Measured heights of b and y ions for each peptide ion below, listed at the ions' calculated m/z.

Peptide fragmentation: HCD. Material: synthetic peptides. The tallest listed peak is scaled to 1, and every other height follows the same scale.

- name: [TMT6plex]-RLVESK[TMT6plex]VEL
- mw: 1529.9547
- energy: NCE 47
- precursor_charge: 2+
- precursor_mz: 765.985
"mz","abundance","label"
"386.271","1.00","b1"
"499.355","0.17","b2"
"586.382","0.19","b6++"
"598.424","0.17","b3"
"727.466","0.44","b4"
"804.503","0.11","y5"
"814.498","0.51","b5"
"1032.614","0.14","y7"
"1145.698","0.08","y8"

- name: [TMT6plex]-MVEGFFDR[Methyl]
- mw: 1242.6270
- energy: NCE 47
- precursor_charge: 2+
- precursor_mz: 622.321
"mz","abundance","label"
"189.135","1.00","y1"
"304.162","0.06","y2"
"361.211","0.44","b1"
"451.230","0.02","y3"
"460.279","0.18","b2"
"589.322","0.17","b3"
"598.298","0.01","y4"
"646.343","0.28","b4"
"655.320","0.11","y5"
"784.362","0.03","y6"
"793.412","0.05","b5"
"883.431","0.02","y7"

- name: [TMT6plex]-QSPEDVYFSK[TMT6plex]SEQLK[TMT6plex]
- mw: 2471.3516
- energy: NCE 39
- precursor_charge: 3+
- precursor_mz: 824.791
"mz","abundance","label"
"120.081","0.12","imm. F"
"358.229","1.00","b1"
"376.276","0.69","y1"
"445.261","0.61","b2"
"489.360","0.24","y2"
"595.879","0.06","y6++"
"617.418","0.22","y3"
"639.395","0.11","y7++"
"671.356","0.10","b4"
"712.929","0.10","y8++"
"746.461","0.09","y4"
"786.383","0.86","b5"
"794.461","0.07","y9++"
"833.493","0.30","y5"
"843.995","0.19","y10++"
"885.452","0.25","b6"
"928.478","0.07","b12++"
"992.507","0.07","b13++"
"1014.556","0.12","y13++"
"1048.515","0.09","b7"
"1058.072","0.07","y14++"
"1195.583","0.05","b8"
"1277.783","0.07","y7"

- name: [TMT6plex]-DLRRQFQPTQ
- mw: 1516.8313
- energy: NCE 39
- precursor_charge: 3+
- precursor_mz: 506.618
"mz","abundance","label"
"147.076","0.32","y1"
"248.124","0.13","y2"
"307.695","0.03","b3++"
"345.197","1.00","b1"
"385.745","0.07","b4++"
"449.775","0.06","b5++"
"523.309","0.58","b6++"
"587.328","0.50","y9++"
"614.382","0.01","b3"
"635.865","0.02","b8++"
"686.388","0.01","b9++"

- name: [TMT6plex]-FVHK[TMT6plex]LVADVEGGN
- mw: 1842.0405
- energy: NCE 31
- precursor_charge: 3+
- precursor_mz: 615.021
"mz","abundance","label"
"133.061","0.46","y1"
"190.082","0.13","y2"
"247.104","0.13","y3"
"307.187","0.02","b3++"
"376.146","0.06","y4"
"377.239","0.03","b1"
"475.215","0.01","y5"
"476.307","0.04","b2"
"485.816","0.14","b4++"
"542.358","0.19","b5++"
"591.892","0.41","b6++"
"613.366","0.02","b3"
"627.410","0.20","b7++"
"684.924","1.00","b8++"
"734.458","0.32","b9++"
"798.979","0.42","b10++"
"827.490","0.18","b11++"
"856.001","0.20","b12++"

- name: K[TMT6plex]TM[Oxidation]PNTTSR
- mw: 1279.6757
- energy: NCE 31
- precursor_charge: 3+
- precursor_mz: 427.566
"mz","abundance","label"
"175.119","0.10","y1"
"338.175","0.07","y6++"
"363.199","0.12","y3"
"459.313","0.31","b2"
"464.246","0.30","y4"
"578.289","0.18","y5"
"606.348","0.15","b3"
"675.342","1.00","y6"

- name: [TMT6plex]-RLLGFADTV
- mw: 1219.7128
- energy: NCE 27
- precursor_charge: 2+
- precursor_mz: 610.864
"mz","abundance","label"
"118.086","0.01","y1"
"219.134","0.06","y2"
"334.161","0.01","y3"
"386.271","0.01","b1"
"408.768","0.02","b5++"
"444.287","0.03","b6++"
"501.800","1.00","b7++"
"552.324","0.26","b8++"
"612.439","0.01","b3"
"816.529","0.01","b5"
"887.566","0.02","b6"
"1002.593","0.04","b7"

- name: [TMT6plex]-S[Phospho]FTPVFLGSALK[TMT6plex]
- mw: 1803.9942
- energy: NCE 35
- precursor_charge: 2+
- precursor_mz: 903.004
"mz","abundance","label"
"376.276","0.77","y1"
"397.169","0.31","b1"
"489.360","0.32","y2"
"544.237","0.03","b2"
"560.397","0.20","y3"
"580.866","0.04","y9++"
"645.285","0.08","b3"
"647.429","0.18","y4"
"704.450","0.68","y5"
"817.534","0.42","y6"
"841.406","0.13","b5"
"964.603","0.44","y7"
"988.474","0.10","b6"
"1063.671","0.06","y8"
"1101.558","0.06","b7"
"1160.724","1.00","y9"
"1261.772","0.19","y10"
"1408.840","0.17","y11"
"1429.733","0.03","b11"

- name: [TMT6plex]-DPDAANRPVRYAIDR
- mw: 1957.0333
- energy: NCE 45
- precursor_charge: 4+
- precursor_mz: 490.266
"mz","abundance","label"
"175.119","1.00","y1"
"290.146","0.08","y2"
"345.197","0.92","b1"
"382.556","0.01","y9+++"
"397.219","0.04","y6++"
"403.230","0.12","y3"
"441.244","0.04","b10+++"
"442.250","0.22","b2"
"444.249","0.02","y11+++"
"446.754","0.02","y7++"
"467.928","0.14","y12+++"
"474.267","0.17","y4"
"495.280","0.16","y8++"
"519.277","0.02","b12+++"
"538.622","0.06","y14+++"
"557.277","0.89","b3"
"583.312","0.03","b9++"
"628.314","0.18","b4"
"637.330","0.21","y5"
"699.351","0.06","b5"
"742.894","0.02","b11++"
"778.413","0.02","b12++"
"793.432","0.02","y6"

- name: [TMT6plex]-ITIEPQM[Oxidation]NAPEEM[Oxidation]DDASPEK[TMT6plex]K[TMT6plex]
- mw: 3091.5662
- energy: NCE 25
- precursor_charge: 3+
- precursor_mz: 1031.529
"mz","abundance","label"
"343.254","0.25","b1"
"367.270","0.21","y2++"
"376.276","0.09","y1"
"444.302","0.09","b2"
"480.318","0.24","y4++"
"523.834","0.18","y5++"
"557.386","0.19","b3"
"559.353","1.00","y6++"
"616.866","0.56","y7++"
"674.380","0.06","y8++"
"686.429","0.90","b4"
"747.897","0.12","y9++"
"812.419","0.10","y10++"
"911.540","0.08","b6"
"925.466","0.74","y12++"
"959.629","0.26","y4"
"960.985","0.16","y13++"
"1018.006","0.09","y14++"
"1046.661","0.10","y5"
"1058.575","0.05","b7"
"1091.524","0.08","y15++"
"1117.698","0.06","y6"
"1204.080","0.87","y17++"
"1232.725","0.05","y7"
"1243.655","0.58","b9"
"1268.601","0.25","y18++"
"1325.143","0.11","y19++"
"1347.752","0.06","y8"
"1359.156","0.07","b20++"
"1375.667","0.41","y20++"
"1469.751","0.22","b11"
"1598.793","0.06","b12"
"1849.925","0.09","y12"
"1860.856","0.07","b14"
"1975.883","0.11","b15"